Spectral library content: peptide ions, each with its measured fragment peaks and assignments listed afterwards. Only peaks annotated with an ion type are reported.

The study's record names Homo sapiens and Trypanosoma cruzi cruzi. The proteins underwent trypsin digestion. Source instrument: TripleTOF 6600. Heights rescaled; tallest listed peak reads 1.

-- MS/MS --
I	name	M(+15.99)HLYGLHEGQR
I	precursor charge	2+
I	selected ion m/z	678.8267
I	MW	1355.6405
110.0697		0.04 [imm H]
136.0750		0.04 [imm Y]
175.1161		0.02 [y(1)]
221.1008		0.04 [b(2)-CH4SO]
285.1014		0.05 [b(2)]
398.1854		0.07 [b(3)]
489.2382		0.02 [y(4)]
626.2885		0.04 [y(5)]
646.8266		0.87 [parent-CH4SO²⁺]
670.3203		0.02 [parent-NH3²⁺]
796.4039		0.09 [y(7)]
959.4702		0.17 [y(8)]
1072.5474		0.11 [y(9)]
1356.6447		1.00 [parent]
Match probability: 99%